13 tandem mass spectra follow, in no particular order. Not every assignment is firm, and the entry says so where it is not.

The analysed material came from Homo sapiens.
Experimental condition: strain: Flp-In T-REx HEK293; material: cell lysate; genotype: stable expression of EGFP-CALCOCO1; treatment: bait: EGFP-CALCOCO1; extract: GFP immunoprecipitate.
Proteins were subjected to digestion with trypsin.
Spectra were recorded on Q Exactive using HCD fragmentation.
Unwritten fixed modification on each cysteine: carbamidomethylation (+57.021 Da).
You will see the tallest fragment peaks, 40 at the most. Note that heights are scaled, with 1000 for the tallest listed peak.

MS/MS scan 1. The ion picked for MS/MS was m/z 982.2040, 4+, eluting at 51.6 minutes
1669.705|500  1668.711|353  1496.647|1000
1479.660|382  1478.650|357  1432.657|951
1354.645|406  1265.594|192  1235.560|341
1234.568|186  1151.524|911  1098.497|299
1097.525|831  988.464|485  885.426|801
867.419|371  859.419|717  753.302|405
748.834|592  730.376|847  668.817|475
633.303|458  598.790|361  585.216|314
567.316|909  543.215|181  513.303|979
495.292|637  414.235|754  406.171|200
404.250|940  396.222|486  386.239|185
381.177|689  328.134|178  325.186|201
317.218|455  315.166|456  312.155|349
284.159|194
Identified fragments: {"317.22": "y(3)", "404.25": "y(4)", "567.32": "y(5)", "284.16": "y(5) 2+", "730.38": "y(6)", "859.42": "y(7)", "988.46": "y(8)", "1151.52": "y(9)", "1496.65": "y(12)", "748.83": "y(12) 2+", "1668.71": "y(14)", "414.24": "b(5)", "513.30": "b(6)", "885.43": "b(9)", "1354.65": "b(14)", "386.24": "y(4)-H2O", "1234.57": "y(10)-CH4SO", "1432.66": "y(12)-CH4SO", "1478.65": "y(12)-H2O", "325.19": "b(4)-H2O", "396.22": "b(5)-H2O", "495.29": "b(6)-H2O", "867.42": "b(9)-H2O", "1265.59": "b(13)-H2O", "312.16": "internal-PDV", "315.17": "internal-GSVA", "406.17": "internal-YNQ", "585.22": "internal-YEEY", "1479.66": "y(12)-H2O 13C", "1669.71": "y(14) 13C"}
Hits:
1. VGSVAVEDQPDVSAVLSAYNQQGDPTM[+15.9949]YEEYYSGLK, probable

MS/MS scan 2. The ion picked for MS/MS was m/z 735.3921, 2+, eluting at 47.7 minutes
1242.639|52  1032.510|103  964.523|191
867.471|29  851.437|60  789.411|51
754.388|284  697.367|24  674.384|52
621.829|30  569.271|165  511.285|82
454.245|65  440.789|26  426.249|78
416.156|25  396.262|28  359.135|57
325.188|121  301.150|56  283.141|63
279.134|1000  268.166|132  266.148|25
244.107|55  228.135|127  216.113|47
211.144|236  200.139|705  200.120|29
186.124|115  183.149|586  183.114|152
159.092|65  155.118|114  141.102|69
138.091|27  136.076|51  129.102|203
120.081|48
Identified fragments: {"1032.51": "y(8)", "1242.64": "y(10)", "621.83": "y(10) 2+", "228.14": "b(2)", "325.19": "b(3)", "867.47": "b(7)", "200.14": "a(2)"}
Hits:
1. NLPLIRCQENGR, probable

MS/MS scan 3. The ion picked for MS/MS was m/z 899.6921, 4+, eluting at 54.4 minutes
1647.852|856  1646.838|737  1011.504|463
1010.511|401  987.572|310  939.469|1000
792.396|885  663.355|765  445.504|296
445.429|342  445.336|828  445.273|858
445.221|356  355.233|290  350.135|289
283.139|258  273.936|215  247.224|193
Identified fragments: {"663.36": "y(5)", "792.40": "y(6)", "939.47": "y(7)", "1010.51": "y(8)", "1646.84": "y(14)", "350.14": "b(3)", "283.14": "internal-PGQ", "355.23": "internal-QLL", "1647.85": "y(14) 13C"}
Hits:
1. YGETVYCHTSPFLGSLHPGQLLQAFENNLFR, uncertain

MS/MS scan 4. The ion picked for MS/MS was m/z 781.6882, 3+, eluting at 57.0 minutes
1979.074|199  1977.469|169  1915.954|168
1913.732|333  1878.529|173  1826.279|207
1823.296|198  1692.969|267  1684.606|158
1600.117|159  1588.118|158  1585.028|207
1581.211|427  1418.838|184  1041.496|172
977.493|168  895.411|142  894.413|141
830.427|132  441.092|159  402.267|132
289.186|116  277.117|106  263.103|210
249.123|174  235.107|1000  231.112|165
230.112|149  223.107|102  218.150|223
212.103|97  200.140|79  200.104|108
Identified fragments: {"218.15": "y(2)", "289.19": "y(3)", "402.27": "y(4)", "894.41": "y(8)", "1041.50": "y(9)", "263.10": "b(2)", "200.14": "y(2)-H2O", "830.43": "y(8)-CH4SO", "977.49": "y(9)-CH4SO", "235.11": "a(2)", "895.41": "y(8) 13C"}
Hits:
1. DFTQVFDSYAQFEESM[+15.9949]IAAK, probable

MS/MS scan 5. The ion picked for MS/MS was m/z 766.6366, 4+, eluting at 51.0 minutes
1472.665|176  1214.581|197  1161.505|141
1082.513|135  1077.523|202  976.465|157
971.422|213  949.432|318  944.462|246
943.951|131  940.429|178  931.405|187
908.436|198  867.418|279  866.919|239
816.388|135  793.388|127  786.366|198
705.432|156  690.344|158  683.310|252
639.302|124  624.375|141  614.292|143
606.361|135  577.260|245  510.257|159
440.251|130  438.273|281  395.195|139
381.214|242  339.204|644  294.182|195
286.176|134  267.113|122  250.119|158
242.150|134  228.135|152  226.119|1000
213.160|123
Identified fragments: {"294.18": "y(2)", "381.21": "y(3)", "510.26": "y(4)", "639.30": "y(5)", "786.37": "y(6)", "949.43": "y(7)", "1077.52": "y(8)", "1214.58": "y(9)", "1472.67": "y(11)", "793.39": "y(12) 2+", "866.92": "y(13) 2+", "940.43": "y(14) 2+", "286.18": "b(3)", "624.38": "b(6)", "931.41": "y(7)-H2O", "908.44": "y(14)-CH4SO 2+", "606.36": "b(6)-H2O", "705.43": "b(7)-H2O", "339.20": "internal-PQI", "438.27": "internal-PQIV", "440.25": "internal-TPQI", "867.42": "y(13) 2+ 13C"}
Hits:
1. IATPQIVINYAM[+15.9949]FLEEHKYFEESFK, secure

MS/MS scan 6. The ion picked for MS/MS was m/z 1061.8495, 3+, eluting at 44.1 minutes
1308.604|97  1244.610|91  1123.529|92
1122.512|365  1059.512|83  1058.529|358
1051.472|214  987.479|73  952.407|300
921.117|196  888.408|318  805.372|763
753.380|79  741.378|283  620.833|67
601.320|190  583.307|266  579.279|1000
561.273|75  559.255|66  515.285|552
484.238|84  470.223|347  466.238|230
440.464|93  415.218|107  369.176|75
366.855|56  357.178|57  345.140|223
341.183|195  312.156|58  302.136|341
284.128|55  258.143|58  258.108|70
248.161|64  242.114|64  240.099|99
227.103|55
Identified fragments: {"248.16": "y(2)", "579.28": "y(5)", "805.37": "y(7)", "952.41": "y(8)", "1051.47": "y(9)", "1122.51": "y(10)", "1308.60": "y(12)", "302.14": "b(3)", "415.22": "b(4)", "601.32": "b(6)", "561.27": "y(5)-H2O", "741.38": "y(7)-CH4SO", "888.41": "y(8)-CH4SO", "987.48": "y(9)-CH4SO", "1244.61": "y(12)-CH4SO", "284.13": "b(3)-H2O", "484.24": "b(5)-H2O", "583.31": "b(6)-H2O", "227.10": "internal-PE", "240.10": "internal-EQ-H2O", "258.11": "internal-EQ", "258.14": "internal-SVA", "345.14": "internal-SEQ"}
Hits:
1. TAELSVVSTSVISEQSEQSVAVM[+15.9949]PEPSM[+15.9949]TK, probable

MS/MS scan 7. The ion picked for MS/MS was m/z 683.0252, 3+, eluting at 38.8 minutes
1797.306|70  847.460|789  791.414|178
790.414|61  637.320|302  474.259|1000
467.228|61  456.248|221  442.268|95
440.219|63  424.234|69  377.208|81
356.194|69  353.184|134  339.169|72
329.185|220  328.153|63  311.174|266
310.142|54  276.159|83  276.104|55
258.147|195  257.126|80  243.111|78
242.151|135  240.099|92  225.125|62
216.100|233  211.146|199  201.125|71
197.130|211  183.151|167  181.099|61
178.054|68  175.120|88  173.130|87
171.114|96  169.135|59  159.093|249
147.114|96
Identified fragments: {"147.11": "y(1)", "276.16": "y(2)", "377.21": "y(3)", "474.26": "y(4)", "637.32": "y(5)", "847.46": "y(7)", "424.23": "y(7) 2+", "201.13": "b(2)", "329.19": "b(3)", "442.27": "b(4)", "258.15": "y(2)-H2O", "456.25": "y(4)-H2O", "311.17": "b(3)-H2O", "173.13": "a(2)", "183.15": "internal-PL-CO", "211.15": "internal-PL", "216.10": "internal-SQ", "242.15": "internal-QI", "243.11": "internal-NQ", "257.13": "internal-QQ", "276.10": "internal-QM[+15.9949]", "310.14": "internal-PTE-H2O", "328.15": "internal-PTE", "356.19": "internal-QLN"}
Hits:
1. ISQIQQLNQM[+15.9949]PLYPTEK, secure

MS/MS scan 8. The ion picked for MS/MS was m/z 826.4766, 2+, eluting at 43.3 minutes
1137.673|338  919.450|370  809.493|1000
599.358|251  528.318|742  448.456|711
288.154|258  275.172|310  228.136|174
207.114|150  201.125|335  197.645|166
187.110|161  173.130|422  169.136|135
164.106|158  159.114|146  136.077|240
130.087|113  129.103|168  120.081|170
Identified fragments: {"275.17": "y(3)", "528.32": "y(6)", "599.36": "y(7)", "809.49": "y(9)", "1137.67": "y(12)", "201.13": "b(2)", "288.15": "b(3)", "129.10": "y(1)-H2O", "130.09": "y(1)-NH3", "173.13": "a(2)", "159.11": "internal-VS-CO", "187.11": "internal-VS", "228.14": "internal-VQ"}
Hits:
1. TVSVQTLNPLAGPVGAK, probable

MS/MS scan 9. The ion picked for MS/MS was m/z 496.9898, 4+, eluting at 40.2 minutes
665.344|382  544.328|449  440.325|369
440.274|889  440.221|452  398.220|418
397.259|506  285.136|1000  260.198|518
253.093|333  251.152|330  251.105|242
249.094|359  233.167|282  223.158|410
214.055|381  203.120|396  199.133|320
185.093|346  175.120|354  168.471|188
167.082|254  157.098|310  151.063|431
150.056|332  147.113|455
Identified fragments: {"147.11": "y(1)", "260.20": "y(2)", "397.26": "y(3)", "199.13": "y(3) 2+", "544.33": "y(4)", "665.34": "y(11) 2+", "249.09": "b(2)", "185.09": "b(2)-CH4SO", "398.22": "internal-LFH"}
Hits:
1. TM[+15.9949]M[+15.9949]FLAEHDYGLFHLK, probable

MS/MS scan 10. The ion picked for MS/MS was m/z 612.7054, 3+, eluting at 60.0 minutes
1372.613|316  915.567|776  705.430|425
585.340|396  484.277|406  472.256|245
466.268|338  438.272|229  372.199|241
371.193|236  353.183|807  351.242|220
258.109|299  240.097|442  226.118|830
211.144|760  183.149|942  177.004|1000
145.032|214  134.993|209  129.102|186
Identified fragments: {"705.43": "y(6)", "915.57": "y(8)", "258.11": "b(2)", "371.19": "b(3)", "484.28": "b(4)", "129.10": "y(1)-H2O", "240.10": "b(2)-H2O", "353.18": "b(3)-H2O", "466.27": "b(4)-H2O", "438.27": "internal-IPQV", "472.26": "internal-PLFN", "585.34": "internal-PLFNI"}
Hits:
1. EQLIIPQVPLFNILAK, probable

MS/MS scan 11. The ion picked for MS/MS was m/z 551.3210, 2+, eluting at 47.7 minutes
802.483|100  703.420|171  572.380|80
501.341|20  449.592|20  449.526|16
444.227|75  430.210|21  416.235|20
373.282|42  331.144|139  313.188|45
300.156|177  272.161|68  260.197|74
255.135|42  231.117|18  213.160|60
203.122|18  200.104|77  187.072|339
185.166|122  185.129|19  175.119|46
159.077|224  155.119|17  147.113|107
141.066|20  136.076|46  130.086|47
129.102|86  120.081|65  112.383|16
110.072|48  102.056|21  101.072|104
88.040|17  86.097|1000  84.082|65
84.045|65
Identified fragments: {"147.11": "y(1)", "260.20": "y(2)", "373.28": "y(3)", "501.34": "y(4)", "572.38": "y(5)", "703.42": "y(6)", "802.48": "y(7)", "187.07": "b(2)", "300.16": "b(3)", "129.10": "y(1)-H2O", "130.09": "y(1)-NH3", "88.04": "a(1)", "159.08": "a(2)", "272.16": "a(3)", "185.13": "internal-AL", "185.17": "internal-LV-CO", "200.10": "internal-AQ", "203.12": "internal-VM-CO", "213.16": "internal-LV", "231.12": "internal-VM", "313.19": "internal-AQI", "331.14": "internal-MAQ", "430.21": "internal-VMAQ", "444.23": "internal-MAQI", "84.05": "immonium Q-NH3", "84.08": "immonium K-NH3", "86.10": "immonium L/I", "101.07": "immonium Q"}
Hits:
1. DALVMAQILK, secure

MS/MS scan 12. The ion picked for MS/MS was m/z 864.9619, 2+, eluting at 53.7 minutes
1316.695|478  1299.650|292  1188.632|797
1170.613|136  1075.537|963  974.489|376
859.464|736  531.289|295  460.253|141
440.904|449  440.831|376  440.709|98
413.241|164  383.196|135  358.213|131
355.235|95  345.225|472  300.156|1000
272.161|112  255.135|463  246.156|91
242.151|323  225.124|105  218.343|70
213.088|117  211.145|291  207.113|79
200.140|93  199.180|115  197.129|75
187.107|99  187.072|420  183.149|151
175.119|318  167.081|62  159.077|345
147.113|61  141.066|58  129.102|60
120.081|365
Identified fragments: {"175.12": "y(1)", "1188.63": "y(10)", "1316.70": "y(11)", "300.16": "b(3)", "413.24": "b(4)", "1170.61": "y(10)-H2O", "1299.65": "y(11)-NH3", "272.16": "a(3)"}
Hits:
1. LADLQKQVTDLEAER, probable

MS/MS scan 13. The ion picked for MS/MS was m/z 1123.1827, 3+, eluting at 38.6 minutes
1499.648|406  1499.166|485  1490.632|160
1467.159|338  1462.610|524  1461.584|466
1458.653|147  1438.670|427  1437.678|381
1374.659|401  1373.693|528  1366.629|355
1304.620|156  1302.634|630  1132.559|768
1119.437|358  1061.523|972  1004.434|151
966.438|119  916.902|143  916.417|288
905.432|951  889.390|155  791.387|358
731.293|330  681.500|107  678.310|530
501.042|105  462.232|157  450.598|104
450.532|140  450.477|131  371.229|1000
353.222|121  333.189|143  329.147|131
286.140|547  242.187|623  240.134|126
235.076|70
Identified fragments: {"333.19": "y(3)", "462.23": "y(4)", "678.31": "y(6)", "791.39": "y(7)", "905.43": "y(8)", "1061.52": "y(10)", "1132.56": "y(11)", "1366.63": "y(13)", "1437.68": "y(14)", "1499.17": "y(29) 2+", "242.19": "b(2)", "371.23": "b(3)", "916.42": "b(17) 2+", "1302.63": "y(13)-CH4SO", "1467.16": "y(29)-CH4SO 2+", "1490.63": "y(29)-NH3 2+", "353.22": "b(3)-H2O", "235.08": "internal-SM[+15.9949]", "286.14": "internal-DVA", "329.15": "internal-NDV", "1438.67": "y(14) 13C"}
Hits:
1. LKEPGGGSFRDDDDINDVASM[+15.9949]AGVNLSEESAR, probable